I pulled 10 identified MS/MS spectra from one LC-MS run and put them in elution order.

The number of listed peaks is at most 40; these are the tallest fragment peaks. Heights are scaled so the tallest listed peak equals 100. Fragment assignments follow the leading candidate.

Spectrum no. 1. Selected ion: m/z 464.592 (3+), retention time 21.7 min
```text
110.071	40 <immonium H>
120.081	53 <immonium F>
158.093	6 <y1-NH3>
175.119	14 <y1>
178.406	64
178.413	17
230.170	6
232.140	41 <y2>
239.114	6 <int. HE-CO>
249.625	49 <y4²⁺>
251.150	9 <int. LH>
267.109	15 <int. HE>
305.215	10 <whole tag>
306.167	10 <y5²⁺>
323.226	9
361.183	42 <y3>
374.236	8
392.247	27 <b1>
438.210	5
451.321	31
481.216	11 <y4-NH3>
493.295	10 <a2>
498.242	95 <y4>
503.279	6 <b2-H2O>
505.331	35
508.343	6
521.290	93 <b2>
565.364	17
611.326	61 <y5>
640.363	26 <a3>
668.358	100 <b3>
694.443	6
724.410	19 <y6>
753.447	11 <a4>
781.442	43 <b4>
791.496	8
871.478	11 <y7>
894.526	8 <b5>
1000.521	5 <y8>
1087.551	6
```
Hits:
1. (tmtpro)-SEFLLHEGR (0.99)
Protein's organism: Homo sapiens

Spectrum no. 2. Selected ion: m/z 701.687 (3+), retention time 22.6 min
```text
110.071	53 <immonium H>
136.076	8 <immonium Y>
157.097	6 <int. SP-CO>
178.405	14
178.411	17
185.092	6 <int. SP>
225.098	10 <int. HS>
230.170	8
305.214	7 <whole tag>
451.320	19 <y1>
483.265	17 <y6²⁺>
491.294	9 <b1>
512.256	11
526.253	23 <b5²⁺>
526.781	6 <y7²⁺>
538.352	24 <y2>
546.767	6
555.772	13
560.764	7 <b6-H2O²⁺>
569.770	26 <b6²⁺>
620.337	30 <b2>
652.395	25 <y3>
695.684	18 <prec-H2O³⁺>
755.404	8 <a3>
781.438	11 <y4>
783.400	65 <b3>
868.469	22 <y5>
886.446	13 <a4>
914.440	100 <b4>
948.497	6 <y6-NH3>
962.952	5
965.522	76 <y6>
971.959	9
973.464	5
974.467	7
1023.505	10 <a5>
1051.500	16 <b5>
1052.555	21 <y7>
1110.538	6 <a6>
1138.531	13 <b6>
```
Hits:
1. (tmtpro)-WEYMHSPSENSK(tmtpro) (0.99)
Protein's organism: Homo sapiens

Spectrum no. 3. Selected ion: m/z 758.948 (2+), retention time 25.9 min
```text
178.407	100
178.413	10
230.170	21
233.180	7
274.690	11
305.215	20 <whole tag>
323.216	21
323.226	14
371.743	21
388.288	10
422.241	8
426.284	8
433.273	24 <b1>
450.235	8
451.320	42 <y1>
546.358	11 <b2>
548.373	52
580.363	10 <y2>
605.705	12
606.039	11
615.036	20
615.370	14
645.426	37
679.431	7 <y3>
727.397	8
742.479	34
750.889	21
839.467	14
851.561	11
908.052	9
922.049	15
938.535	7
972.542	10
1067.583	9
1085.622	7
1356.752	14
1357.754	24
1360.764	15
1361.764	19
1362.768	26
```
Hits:
1. (tmtpro)-QIYEVEK(tmtpro) (0.90)
Protein's organism: Homo sapiens

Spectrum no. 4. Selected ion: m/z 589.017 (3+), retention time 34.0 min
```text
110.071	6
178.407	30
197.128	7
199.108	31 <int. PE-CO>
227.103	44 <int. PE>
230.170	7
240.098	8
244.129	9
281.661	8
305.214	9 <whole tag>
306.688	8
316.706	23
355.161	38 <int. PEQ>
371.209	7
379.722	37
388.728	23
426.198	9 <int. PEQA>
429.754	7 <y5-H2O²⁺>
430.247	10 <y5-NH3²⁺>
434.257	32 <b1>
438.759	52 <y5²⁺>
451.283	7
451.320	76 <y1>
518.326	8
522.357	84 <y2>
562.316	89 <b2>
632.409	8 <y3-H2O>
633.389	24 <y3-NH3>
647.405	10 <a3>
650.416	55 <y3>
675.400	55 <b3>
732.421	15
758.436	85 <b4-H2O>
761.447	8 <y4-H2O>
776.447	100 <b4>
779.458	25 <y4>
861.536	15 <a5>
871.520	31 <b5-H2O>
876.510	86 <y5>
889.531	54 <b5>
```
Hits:
1. (tmtpro)-EQITLPEQAK(tmtpro) (0.99)
Protein's organism: Homo sapiens

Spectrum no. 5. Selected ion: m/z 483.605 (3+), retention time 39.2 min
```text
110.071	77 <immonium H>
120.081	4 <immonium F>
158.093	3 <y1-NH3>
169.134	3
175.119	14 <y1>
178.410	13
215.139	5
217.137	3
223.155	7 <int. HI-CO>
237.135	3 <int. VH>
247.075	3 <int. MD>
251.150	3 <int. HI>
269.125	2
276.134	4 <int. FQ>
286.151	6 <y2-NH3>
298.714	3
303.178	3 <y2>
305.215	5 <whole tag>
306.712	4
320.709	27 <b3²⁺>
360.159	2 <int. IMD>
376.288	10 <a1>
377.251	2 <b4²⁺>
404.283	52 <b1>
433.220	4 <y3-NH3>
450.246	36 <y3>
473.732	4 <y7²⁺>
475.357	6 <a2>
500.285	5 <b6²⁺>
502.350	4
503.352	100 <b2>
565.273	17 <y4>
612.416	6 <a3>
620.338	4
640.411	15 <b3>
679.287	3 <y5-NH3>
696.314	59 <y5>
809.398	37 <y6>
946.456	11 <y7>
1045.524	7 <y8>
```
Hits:
1. (tmtpro)-VVHIMDFQR (0.99)
Protein's organism: Homo sapiens

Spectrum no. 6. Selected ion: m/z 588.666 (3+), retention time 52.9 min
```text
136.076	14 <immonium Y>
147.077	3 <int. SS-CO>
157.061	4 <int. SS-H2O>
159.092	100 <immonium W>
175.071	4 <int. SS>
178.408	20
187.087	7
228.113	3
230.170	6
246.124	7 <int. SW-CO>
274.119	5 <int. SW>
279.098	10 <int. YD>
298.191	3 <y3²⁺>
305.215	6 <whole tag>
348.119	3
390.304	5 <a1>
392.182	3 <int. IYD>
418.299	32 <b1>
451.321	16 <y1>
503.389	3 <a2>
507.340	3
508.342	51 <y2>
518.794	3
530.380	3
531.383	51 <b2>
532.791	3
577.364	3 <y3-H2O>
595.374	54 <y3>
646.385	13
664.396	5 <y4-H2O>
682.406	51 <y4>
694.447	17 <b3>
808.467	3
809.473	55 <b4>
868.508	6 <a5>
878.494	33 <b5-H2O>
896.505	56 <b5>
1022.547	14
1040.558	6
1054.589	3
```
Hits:
1. (tmtpro)-LIYDSWSSGK(tmtpro) (0.99)
Protein's organism: Homo sapiens

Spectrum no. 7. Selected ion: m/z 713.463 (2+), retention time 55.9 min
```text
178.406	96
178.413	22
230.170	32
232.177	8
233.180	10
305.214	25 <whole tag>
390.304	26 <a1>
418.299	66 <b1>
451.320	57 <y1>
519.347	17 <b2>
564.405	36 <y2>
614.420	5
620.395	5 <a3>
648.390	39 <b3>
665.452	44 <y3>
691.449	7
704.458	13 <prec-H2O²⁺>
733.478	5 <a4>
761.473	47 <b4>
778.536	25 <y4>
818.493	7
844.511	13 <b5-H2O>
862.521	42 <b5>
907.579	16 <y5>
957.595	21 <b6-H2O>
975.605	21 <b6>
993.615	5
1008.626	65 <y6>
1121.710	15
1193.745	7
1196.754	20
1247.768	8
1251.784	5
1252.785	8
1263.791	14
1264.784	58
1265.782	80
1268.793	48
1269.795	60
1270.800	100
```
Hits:
1. (tmtpro)-ITELTLK(tmtpro) (0.99)
Protein's organism: Homo sapiens

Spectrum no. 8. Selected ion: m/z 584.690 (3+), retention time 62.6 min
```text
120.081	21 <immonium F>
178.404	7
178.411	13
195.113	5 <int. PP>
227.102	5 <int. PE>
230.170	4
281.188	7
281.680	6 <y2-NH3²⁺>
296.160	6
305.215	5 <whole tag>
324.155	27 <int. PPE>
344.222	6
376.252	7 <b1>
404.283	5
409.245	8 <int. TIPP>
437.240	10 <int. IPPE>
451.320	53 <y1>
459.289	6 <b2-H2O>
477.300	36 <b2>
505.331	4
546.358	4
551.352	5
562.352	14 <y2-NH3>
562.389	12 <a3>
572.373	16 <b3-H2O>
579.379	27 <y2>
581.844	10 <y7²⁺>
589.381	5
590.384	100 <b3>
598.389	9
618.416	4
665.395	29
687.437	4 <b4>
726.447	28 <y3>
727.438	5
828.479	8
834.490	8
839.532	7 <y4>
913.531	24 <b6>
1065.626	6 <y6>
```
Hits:
1. (tmtpro)-ATIPPEIFQK(tmtpro) (0.99)
Protein's organism: Homo sapiens

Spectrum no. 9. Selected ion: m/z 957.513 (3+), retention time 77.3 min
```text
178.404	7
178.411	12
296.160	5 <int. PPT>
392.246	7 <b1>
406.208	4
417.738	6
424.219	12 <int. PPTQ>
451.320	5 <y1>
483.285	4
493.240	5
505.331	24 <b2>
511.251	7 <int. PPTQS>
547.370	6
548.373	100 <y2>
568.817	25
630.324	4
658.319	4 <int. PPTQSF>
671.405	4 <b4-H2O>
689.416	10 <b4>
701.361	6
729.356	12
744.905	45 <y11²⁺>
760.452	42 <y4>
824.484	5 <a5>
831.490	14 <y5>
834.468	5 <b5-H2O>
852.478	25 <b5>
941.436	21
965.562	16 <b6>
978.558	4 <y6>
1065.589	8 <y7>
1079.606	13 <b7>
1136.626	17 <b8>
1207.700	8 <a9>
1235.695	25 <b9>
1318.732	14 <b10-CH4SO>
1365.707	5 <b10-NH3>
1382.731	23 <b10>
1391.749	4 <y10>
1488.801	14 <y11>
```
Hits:
1. (tmtpro)-SLPSYLNGVM(ox)PPTQSFAPDPK(tmtpro) (0.99)
Protein's organism: Homo sapiens

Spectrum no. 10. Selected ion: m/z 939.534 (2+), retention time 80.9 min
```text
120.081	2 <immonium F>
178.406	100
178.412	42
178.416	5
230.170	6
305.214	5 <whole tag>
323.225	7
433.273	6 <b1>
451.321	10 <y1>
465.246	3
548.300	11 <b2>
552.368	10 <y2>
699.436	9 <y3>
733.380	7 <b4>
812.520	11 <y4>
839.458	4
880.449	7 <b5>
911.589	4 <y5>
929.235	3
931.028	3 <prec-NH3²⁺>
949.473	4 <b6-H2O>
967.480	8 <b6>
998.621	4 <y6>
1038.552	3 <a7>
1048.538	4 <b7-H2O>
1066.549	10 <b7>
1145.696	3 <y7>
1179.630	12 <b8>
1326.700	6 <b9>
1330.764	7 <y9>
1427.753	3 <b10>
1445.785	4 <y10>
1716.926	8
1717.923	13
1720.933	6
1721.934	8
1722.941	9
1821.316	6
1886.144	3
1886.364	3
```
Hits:
1. (tmtpro)-QDGQFSVLFTK(tmtpro) (0.99)
Protein's organism: Bos taurus

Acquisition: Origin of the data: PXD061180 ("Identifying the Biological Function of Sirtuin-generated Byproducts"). In terms of species, the sample is from Homo sapiens. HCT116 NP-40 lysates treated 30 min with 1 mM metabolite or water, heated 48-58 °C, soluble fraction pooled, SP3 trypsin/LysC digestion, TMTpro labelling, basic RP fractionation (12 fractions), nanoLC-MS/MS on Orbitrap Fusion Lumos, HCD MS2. Recorded for this sample: strain: HCT116; material: cell lysate; extract: soluble fraction after 48-58 °C heat gradient; multiplexed treatments: water control, O-acetyl-ADP-ribose, ADP-ribose, nicotinamide, NAD, AMP (1 mM each). Proteins were digested with trypsin. Peptides were fragmented with HCD and the spectra were recorded on Orbitrap Fusion Lumos.